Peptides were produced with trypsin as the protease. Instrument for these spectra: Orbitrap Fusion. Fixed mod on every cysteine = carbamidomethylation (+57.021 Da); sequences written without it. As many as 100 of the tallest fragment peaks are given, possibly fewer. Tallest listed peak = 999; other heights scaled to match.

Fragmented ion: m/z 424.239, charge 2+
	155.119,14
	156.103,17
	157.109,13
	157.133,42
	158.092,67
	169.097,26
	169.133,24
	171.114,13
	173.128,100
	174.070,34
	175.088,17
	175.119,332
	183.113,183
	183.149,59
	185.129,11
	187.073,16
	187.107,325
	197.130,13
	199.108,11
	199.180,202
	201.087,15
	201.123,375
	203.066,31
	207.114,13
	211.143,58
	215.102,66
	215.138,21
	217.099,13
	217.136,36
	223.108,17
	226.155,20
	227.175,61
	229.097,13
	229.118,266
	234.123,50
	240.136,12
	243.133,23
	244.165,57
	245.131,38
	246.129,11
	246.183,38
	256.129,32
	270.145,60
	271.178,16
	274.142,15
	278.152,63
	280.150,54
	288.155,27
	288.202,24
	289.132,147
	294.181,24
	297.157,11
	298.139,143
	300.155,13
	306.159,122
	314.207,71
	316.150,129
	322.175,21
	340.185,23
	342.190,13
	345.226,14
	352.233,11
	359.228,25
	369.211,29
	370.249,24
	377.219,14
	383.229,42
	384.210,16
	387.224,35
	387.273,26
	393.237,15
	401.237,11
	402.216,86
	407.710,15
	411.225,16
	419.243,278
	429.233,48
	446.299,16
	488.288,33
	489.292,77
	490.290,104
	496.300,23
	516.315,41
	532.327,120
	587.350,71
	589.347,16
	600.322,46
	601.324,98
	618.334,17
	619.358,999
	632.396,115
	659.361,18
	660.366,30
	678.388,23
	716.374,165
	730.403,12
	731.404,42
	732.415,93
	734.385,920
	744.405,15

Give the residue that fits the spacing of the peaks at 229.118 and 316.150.
The gap comes to 87.032. The residue that fits is serine (S), residue mass 87.032.

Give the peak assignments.
175.119 is y1, 306.159 is y2, 419.243 is y3, 532.327 is y4, 619.358 is y5, 734.385 is y6, 229.118 is b2, 316.150 is b3, 429.233 is b4, 157.109 is y1-H2O, 158.092 is y1-NH3, 289.132 is y2-NH3, 402.216 is y3-NH3, 716.374 is y6-H2O, 298.139 is b3-H2O, 411.225 is b4-H2O, 201.123 is a2, 288.155 is a3, 401.237 is a4, 199.180 is internal-LL-CO, 203.066 is internal-DS, 217.136 is internal-LM-CO, 227.175 is internal-LL, 245.131 is internal-LM, 314.207 is internal-SLL

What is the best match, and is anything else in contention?
IDSLLMR (prob. 99%)

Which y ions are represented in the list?
y1, y2, y3, y4, y5 and y6.

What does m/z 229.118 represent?
Identity of m/z 229.118: b2 - the first 2 residues (ID), charge 1+.